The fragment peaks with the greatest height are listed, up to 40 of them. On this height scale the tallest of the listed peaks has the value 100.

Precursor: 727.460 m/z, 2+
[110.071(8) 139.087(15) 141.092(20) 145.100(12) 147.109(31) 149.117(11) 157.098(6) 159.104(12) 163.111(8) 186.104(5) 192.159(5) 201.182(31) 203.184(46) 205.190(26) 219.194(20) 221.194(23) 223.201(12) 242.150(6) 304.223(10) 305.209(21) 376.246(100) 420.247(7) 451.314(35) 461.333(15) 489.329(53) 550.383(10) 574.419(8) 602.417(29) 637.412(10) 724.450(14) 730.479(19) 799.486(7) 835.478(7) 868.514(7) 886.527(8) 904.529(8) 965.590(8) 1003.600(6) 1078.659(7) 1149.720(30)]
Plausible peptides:
- [iTRAQ8plex]-ALLQSSVK[iTRAQ8plex]	very high
Monoisotopic mass: 1452.9125 Da | Share of listed intensity explained: 52% | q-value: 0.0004 | Source protein: Coiled-coil domain containing 91 (CCDC91, A0A452FH91) | Position in protein: 220-227
Fragment matches: b1 at 376.246 | b2 at 489.329 | y1 at 451.314 | b3 at 602.417 | whole tag at 305.209 | b4 at 730.479 | a2 at 461.333 | y4 at 724.450 | y3 at 637.412 | y2 at 550.383 | a3 at 574.419 | y6 at 965.590 | b6-H2O at 886.527 | b6 at 904.529 | b5-H2O at 799.486 | y7 at 1078.659 | y5-NH3 at 835.478 | int(LQ) at 242.150 | b7 at 1003.600

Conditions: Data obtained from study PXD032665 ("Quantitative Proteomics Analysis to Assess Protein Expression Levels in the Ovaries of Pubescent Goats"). The sample comes from Capra hircus. Sample details: strain: Anhui white goat; material: ovary; itraq mix: prepubertal and pubertal ovaries. Cleaved with trypsin. Which instrument? Q Exactive HF.